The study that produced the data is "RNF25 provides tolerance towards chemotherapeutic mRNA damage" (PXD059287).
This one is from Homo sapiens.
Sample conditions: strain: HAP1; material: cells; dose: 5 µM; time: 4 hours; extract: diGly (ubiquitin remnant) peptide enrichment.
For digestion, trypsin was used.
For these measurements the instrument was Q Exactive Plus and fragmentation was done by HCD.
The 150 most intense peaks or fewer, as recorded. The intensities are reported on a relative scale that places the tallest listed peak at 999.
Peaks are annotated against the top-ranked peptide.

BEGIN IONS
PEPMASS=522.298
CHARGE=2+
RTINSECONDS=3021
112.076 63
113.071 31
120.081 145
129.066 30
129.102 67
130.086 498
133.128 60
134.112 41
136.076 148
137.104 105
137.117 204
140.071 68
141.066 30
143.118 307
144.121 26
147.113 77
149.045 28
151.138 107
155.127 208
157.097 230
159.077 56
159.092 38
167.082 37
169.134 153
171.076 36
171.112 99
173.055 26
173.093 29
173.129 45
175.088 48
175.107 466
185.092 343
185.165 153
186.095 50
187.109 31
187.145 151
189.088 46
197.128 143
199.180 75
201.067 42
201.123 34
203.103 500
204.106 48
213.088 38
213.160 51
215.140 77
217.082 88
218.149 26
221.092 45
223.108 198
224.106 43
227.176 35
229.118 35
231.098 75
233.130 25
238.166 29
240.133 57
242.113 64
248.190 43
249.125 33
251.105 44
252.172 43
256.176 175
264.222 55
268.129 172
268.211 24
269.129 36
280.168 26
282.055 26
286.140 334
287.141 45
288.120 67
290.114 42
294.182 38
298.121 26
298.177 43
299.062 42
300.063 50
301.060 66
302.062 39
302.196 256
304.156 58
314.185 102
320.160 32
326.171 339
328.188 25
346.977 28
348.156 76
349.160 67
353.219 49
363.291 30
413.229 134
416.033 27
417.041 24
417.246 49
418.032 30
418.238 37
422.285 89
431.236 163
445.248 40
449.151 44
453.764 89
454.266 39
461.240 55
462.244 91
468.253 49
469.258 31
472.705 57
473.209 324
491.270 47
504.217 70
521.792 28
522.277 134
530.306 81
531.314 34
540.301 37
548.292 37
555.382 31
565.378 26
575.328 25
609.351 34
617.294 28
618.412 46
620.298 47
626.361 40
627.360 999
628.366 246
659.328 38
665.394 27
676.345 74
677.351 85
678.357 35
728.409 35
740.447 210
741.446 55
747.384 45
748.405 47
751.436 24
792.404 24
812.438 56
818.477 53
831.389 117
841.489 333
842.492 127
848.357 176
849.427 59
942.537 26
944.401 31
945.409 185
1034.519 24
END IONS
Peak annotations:
* 155.127 = y1
* 302.196 = y2
* 431.236 = y3
* 530.306 = y4
* 627.360 = y5
* 314.185 = y5^2
* 740.447 = y6
* 841.489 = y7
* 942.537 = y8
* 203.103 = b2
* 304.156 = b3
* 137.117 = y1-H2O
* 413.229 = y3-H2O
* 609.351 = y5-H2O
* 185.092 = b2-H2O
* 286.140 = b3-H2O
* 175.107 = a2
* 326.171 = internal-PVE
* 120.081 = imm. F
* 186.095 = b2-H2O+i
* 204.106 = b2+i
* 287.141 = b3-H2O+i
* 531.314 = y4+i
* 628.366 = y5+i
* 741.446 = y6+i
* 842.492 = y7+i
Proposed peptide: TTTLPVEFK(+8)
Match probability: 0.99
Other possibilities: none in contention
Mods: a heavy SILAC label on K9
Calculated monoisotopic mass: 1042.5790 Da
Matched intensity: 40%
Backbone bonds with an ion: 8 of 8
Precursor neutral mass: 1042.581 Da